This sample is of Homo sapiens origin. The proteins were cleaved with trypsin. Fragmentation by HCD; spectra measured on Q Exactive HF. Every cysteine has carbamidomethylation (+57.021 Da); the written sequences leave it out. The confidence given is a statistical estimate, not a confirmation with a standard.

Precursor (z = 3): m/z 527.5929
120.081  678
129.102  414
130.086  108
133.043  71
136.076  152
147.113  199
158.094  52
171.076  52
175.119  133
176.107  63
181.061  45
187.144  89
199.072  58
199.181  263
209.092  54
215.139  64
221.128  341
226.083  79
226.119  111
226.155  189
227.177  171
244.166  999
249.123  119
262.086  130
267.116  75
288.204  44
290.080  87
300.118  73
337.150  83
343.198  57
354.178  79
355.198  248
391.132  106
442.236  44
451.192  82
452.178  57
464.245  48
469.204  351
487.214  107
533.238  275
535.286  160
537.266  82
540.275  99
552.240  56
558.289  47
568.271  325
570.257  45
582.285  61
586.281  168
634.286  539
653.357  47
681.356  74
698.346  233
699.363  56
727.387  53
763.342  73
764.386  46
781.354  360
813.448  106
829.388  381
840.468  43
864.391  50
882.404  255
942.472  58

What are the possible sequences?
ENKDVLTFTCEPK
Probability: 0.99

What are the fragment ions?
244.166 y2, 120.081 imm. F, 634.286 y5, 129.102 y1-H2O, 781.354 y6, 469.204 b4-H2O, 221.128 int(TF-CO), 568.271 b5-H2O, 533.238 y4, 882.404 y7, 355.198 y3-H2O, 147.113 y1, 226.155 y2-H2O, 586.281 b5, 262.086 int(TC), 249.123 int(TF), 130.086 y1-NH3, 487.214 b4, 187.144 int(LT-CO), 290.080 int(CE), 226.083 b2-H2O, 354.178 b3-H2O, 681.356 b6-H2O, 763.342 y6-H2O, 133.043 imm. C(cam), 215.139 int(LT), 343.198 int(KDV), 699.363 b6, 864.391 y7-H2O, 558.289 a5

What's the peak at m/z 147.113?
mz=147.113; ion=y1; description=the last residue (K), charge 1+

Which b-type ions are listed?
b4, b5 and b6.

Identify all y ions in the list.
y1, y2, y4, y5, y6 and y7.